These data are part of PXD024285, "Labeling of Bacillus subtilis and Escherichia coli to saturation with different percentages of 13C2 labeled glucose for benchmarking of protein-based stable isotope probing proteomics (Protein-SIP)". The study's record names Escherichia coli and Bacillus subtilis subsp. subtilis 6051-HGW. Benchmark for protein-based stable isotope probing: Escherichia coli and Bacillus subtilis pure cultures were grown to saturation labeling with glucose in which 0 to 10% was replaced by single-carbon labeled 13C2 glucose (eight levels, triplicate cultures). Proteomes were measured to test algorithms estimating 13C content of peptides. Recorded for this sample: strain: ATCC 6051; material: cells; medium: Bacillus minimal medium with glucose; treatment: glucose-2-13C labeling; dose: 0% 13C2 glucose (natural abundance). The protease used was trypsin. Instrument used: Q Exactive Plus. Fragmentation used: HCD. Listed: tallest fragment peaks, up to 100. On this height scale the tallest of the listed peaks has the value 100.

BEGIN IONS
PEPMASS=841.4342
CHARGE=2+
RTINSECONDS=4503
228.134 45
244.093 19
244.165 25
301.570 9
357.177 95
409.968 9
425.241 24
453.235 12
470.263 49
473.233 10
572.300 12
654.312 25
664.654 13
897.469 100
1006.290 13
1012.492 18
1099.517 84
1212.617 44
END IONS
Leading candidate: LNELLSDPEVVNDPK (secure, 99%)
PTMs: none
Molecular formula: C73H120N18O27
Calculated monoisotopic mass: 1680.8570 Da
Explained intensity: 93%
Cleavages seen: 9 of 14
From protein: Peptide chain release factor 1 (prfA, P45872)
Taxon: Bacillus subtilis
Residues the ladder does not order: L1-N2, P8-V10, N12-D13, P14-K15
Peak assignments:
228.134 → b2
244.093 → NE internal
244.165 → y2
357.177 → b3
425.241 → PEVV internal
453.235 → b4-17
470.263 → b4
473.233 → y4
572.300 → y5
654.312 → PEVVND internal
897.469 → y8
1012.492 → y9
1099.517 → y10
1212.617 → y11